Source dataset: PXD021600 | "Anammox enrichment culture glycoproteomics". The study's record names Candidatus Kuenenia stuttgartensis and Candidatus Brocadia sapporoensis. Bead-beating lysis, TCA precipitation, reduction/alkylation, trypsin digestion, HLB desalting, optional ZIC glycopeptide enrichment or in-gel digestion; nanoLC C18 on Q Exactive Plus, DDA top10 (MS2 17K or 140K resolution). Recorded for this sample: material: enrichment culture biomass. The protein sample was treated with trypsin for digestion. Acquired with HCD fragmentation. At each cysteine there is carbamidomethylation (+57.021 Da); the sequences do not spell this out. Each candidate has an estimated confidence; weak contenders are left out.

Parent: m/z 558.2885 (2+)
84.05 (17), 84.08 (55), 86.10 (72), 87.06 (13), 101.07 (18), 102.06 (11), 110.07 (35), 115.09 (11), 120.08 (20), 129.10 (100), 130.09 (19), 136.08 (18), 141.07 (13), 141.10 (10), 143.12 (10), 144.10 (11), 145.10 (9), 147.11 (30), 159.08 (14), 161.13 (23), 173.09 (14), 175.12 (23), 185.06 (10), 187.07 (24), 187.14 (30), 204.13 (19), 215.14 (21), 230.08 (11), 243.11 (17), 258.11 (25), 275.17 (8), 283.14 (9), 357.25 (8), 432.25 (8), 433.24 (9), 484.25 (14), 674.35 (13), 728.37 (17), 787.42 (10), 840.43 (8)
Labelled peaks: 147.11 is y1 +K | 204.13 is y2 +G | 432.25 is y4 +VE | 674.35 is y6 +NQ | 187.07 is b2 +AD | 258.11 is b3 +A | 129.10 is y1-H2O | 130.09 is y1-NH3 | 159.08 is a2 | 84.05 is Imm-E-H2O | 84.08 is Imm-K-NH3 | 86.10 is Imm-L/I | 87.06 is Imm-N | 101.07 is Imm-Q | 102.06 is Imm-E
Best match: ADAALNQVEGK
P(correct): 0.99
Other possibilities: n/a
Monoisotopic mass: 1114.5619 Da
Mass error: +0.5 ppm
Matched intensity: 54%
Bond coverage: 6 of 10
Neutral mass: 1114.562 Da
Order taken from the database: A1-D2, A4-L5, N6-Q7, V8-E9